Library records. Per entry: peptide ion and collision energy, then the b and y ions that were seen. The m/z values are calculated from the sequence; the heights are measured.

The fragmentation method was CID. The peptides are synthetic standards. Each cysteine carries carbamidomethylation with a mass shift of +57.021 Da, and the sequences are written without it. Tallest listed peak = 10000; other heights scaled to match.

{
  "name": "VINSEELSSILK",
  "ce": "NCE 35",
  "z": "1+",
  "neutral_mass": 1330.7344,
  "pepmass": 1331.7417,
  "mz_array": [460.313,543.277,547.345,660.429,672.320,785.404,789.472,872.436,918.514,959.468,1005.546,1072.552,1119.589,1185.636,1232.673],
  "intensity_array": [5117,862,6294,9102,6553,10000,6113,2986,992,3279,2935,2727,7759,3706,1031],
  "label": ["y4","b5","y5","y6","b6","b7","y7","b8","y8","b9","y9","b10","y10","b11","y11"]
}

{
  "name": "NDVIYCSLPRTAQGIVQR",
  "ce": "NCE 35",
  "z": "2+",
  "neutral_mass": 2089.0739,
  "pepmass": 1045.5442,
  "mz_array": [303.178,329.146,402.246,442.230,514.802,515.330,563.328,572.352,605.293,619.870,663.386,700.410,743.401,765.324,771.447,788.383,824.933,844.925,852.356,872.495,881.475,894.459,931.009,958.488,965.440,988.523,1028.596,1062.492,1125.649,1218.594,1238.733,1319.641,1325.765,1390.678,1485.795,1518.737,1575.758,1648.859,1688.842,1787.911,1915.969],
  "intensity_array": [46,284,86,106,38,75,98,179,124,193,214,108,225,33,322,98,139,4,21,471,226,53,10000,44,105,209,798,26,193,124,8,106,45,158,67,191,68,23,215,124,324],
  "label": ["y2","b3","y3","b4","y9 2+","y4","y10 2+","y5","b5","y11 2+","y12 2+","y6","y13 2+","b6","y7","b14 2+","y14 2+","b15 2+","b7","y8","y15 2+","b16 2+","y16 2+","b17 2+","b8","y17 2+","y9","b9","y10","b10","y11","b11","y12","b12","y13","b13","b14","y14","b15","b16","b17"]
}

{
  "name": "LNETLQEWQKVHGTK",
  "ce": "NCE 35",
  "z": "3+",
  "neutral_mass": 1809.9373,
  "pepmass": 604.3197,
  "mz_array": [221.624,228.134,248.160,271.158,305.182,335.206,357.177,399.235,442.241,458.225,492.275,541.309,556.796,571.309,620.825,635.825,669.404,677.367,685.359,699.367,727.891,753.889,782.399,792.412,797.463,828.410,832.923,849.434,983.542,1014.489,1112.585,1142.548,1240.643,1353.727,1369.711],
  "intensity_array": [103,1388,166,272,383,298,882,285,687,1127,680,687,1268,627,1881,120,433,6484,151,187,7695,434,307,10000,330,418,1016,7168,133,93,32,125,40,13,22],
  "label": ["y4 2+","b2","y2","y5 2+","y3","y6 2+","b3","y7 2+","y4","b4","y8 2+","y5","y9 2+","b5","y10 2+","b10 2+","y6","y11 2+","b11 2+","b6","y12 2+","b12 2+","b13 2+","y13 2+","y7","b7","b14 2+","y14 2+","y8","b8","y9","b9","y10","y11","b11"]
}

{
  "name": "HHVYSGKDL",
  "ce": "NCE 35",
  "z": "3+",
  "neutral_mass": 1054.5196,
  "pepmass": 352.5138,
  "mz_array": [132.102,138.066,187.600,188.116,216.626,247.129,260.142,269.132,275.125,312.648,341.159,341.674,374.194,375.224,391.208,405.206,432.245,462.720,519.277,537.257,624.289,681.310,682.341,781.409],
  "intensity_array": [179,74,90,41,30,244,390,1239,10000,1121,1309,1309,2314,359,156,466,1079,1705,3931,230,12,39,277,8],
  "label": ["y1","b2 2+","b3 2+","y3 2+","y4 2+","y2","y5 2+","b4 2+","b2","b5 2+","b6 2+","y6 2+","b3","y3","y7 2+","b7 2+","y4","b8 2+","y5","b4","b5","b6","y6","y7"]
}

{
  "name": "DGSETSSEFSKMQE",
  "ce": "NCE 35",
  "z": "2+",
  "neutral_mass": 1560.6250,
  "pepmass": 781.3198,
  "mz_array": [260.088,276.119,389.130,407.159,490.178,493.218,535.254,577.210,578.244,587.258,622.286,643.764,651.780,664.242,695.296,707.793,723.806,769.355,793.285,898.398,940.353,985.430,1027.385,1072.462,1155.480,1173.509,1286.521,1302.552,1389.584,1414.579],
  "intensity_array": [469,622,310,699,525,172,1359,516,883,456,2170,1605,1157,660,760,10000,4604,2080,565,984,2124,1094,1320,1176,2390,755,2742,121,23,352],
  "label": ["b3","y2","b4","y3","b5","y8 2+","y4","b6","b11 2+","y10 2+","y5","b12 2+","y11 2+","b7","y12 2+","b13 2+","y13 2+","y6","b8","y7","b9","y8","b10","y9","b11","y10","b12","y11","y12","b13"]
}

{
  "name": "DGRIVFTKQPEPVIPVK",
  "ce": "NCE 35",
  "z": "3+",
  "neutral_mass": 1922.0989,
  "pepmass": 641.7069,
  "mz_array": [221.624,246.181,271.158,278.197,326.723,329.157,343.234,391.245,395.216,439.771,442.241,456.318,459.264,503.800,523.293,541.309,555.386,567.848,571.819,618.372,636.341,652.439,684.867,688.378,691.906,734.401,741.440,781.482,789.425,790.943,797.982,839.470,876.033,878.535,889.004,904.543,917.520,1006.593,1045.579,1134.688,1142.632,1271.674,1467.795],
  "intensity_array": [10,62,17,10,326,144,2255,43,41,1682,200,754,133,231,4380,1051,112,134,243,378,62,2891,87,1089,176,563,109,436,2290,2365,210,107,149,10000,1481,21,5474,420,1304,33,5,75,8],
  "label": ["b4 2+","y2","b5 2+","y5 2+","y6 2+","b3","y3","y7 2+","b7 2+","y8 2+","b4","y4","b8 2+","y9 2+","b9 2+","b5","y5","y10 2+","b10 2+","y11 2+","b11 2+","y6","b12 2+","b6","y12 2+","b13 2+","y13 2+","y7","b7","b14 2+","y14 2+","b15 2+","y15 2+","y8","b16 2+","y16 2+","b8","y9","b9","y10","b10","b11","b13"]
}

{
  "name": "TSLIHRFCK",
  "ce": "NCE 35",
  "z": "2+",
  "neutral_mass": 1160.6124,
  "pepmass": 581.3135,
  "mz_array": [189.087,302.171,307.143,374.190,415.255,428.245,430.732,454.212,487.274,508.261,530.790,552.314,610.313,708.415,747.372,855.484,860.456,973.540,1015.514,1060.572],
  "intensity_array": [152,1680,1060,1364,1409,218,2773,1740,2959,3926,2184,1963,3118,2349,10000,2211,3074,664,1775,38],
  "label": ["b2","b3","y2","y5 2+","b4","b7 2+","y6 2+","y3","y7 2+","b8 2+","y8 2+","b5","y4","b6","y5","b7","y6","y7","b8","y8"]
}

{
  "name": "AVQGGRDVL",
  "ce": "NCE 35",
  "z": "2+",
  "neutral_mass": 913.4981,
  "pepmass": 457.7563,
  "mz_array": [132.102,171.113,231.170,251.653,299.171,308.674,342.675,346.197,356.193,372.704,392.209,413.214,422.238,502.298,559.320,569.315,616.341,684.342,744.400,783.411,843.468],
  "intensity_array": [195,1064,91,1,1670,4,186,18,384,10000,4116,53,309,75,624,124,4861,235,2192,1389,4],
  "label": ["y1","b2","y2","y4 2+","b3","y6 2+","b7 2+","y3","b4","y7 2+","b8 2+","b5","y8 2+","y4","y5","b6","y6","b7","y7","b8","y8"]
}

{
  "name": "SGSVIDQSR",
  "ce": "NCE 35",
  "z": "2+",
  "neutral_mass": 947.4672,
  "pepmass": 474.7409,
  "mz_array": [145.061,175.119,232.093,253.122,262.151,309.664,331.161,359.198,390.210,402.714,431.225,444.245,505.237,559.272,618.321,687.331,717.389,774.363,804.421],
  "intensity_array": [68,1266,1724,359,1890,396,2119,1346,1617,1240,2520,5000,7969,1526,10000,1061,1947,999,520],
  "label": ["b2","y1","b3","y4 2+","y2","y5 2+","b4","y6 2+","y3","y7 2+","y8 2+","b5","y4","b6","y5","b7","y6","b8","y7"]
}

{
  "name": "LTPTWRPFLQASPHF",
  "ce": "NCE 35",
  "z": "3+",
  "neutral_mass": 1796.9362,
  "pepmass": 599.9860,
  "mz_array": [215.139,244.119,279.637,303.145,312.192,378.214,400.198,400.208,413.239,426.740,473.743,487.230,500.274,522.269,556.816,558.267,599.319,600.320,620.846,656.364,686.326,693.359,699.880,743.883,748.406,755.420,792.410,799.410,816.936,842.933,852.473,946.478,999.541,1043.531,1112.625],
  "intensity_array": [536,12,9,16,11,22,68,68,90,14,93,161,68,481,182,72,3,13,92,30,45,602,17,159,19,49,10000,37,77,86,19,6,12,34,9],
  "label": ["b2","y4 2+","y5 2+","y2","b3","b6 2+","y3","y7 2+","b4","b7 2+","y8 2+","y4","b8 2+","y9 2+","b9 2+","y5","b5","y10 2+","b10 2+","b11 2+","y6","y11 2+","b12 2+","y12 2+","b13 2+","b6","y13 2+","y7","b14 2+","y14 2+","b7","y8","b8","y9","b9"]
}

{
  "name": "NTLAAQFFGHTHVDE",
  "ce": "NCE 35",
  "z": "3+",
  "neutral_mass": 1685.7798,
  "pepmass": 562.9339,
  "mz_array": [216.098,250.111,263.087,329.182,362.156,369.164,397.675,400.219,471.209,471.256,499.215,544.270,594.793,599.315,600.262,608.773,644.291,663.323,679.810,712.857,736.352,737.321,746.383,770.371,786.876,794.343,941.411,950.473,1088.480],
  "intensity_array": [872,15,423,547,145,60,125,273,207,207,150,1038,35,86,210,366,2087,223,5498,151,10000,1268,22,402,384,236,85,6,52],
  "label": ["b2","y4 2+","y2","b3","y3","y6 2+","y7 2+","b4","y8 2+","b5","y4","b10 2+","b11 2+","b6","y5","y10 2+","y11 2+","b12 2+","y12 2+","b13 2+","y13 2+","y6","b7","b14 2+","y14 2+","y7","y8","b9","y9"]
}

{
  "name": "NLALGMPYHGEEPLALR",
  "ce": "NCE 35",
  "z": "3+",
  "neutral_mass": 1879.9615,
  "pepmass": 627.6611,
  "mz_array": [228.134,285.192,288.203,299.171,349.713,359.240,412.255,414.235,469.277,472.324,499.250,511.275,527.761,569.377,592.282,600.317,641.333,656.803,697.370,698.420,705.330,706.853,735.364,791.906,797.390,827.424,827.462,860.433,884.484,997.492,1054.514,1281.659,1312.599],
  "intensity_array": [1637,82,22,2388,12,25,1265,30,217,31,62,77,25,186,53,419,1348,177,4,74,36,559,9004,6846,22,10000,10000,5,65,15,8,3,14],
  "label": ["b2","y5 2+","y2","b3","y6 2+","y3","b4","y7 2+","b5","y4","b9 2+","y9 2+","b10 2+","y5","b11 2+","b6","y11 2+","b12 2+","b7","y6","b13 2+","y12 2+","y13 2+","y14 2+","b15 2+","y15 2+","y7","b8","y8","b9","b10","y11","b12"]
}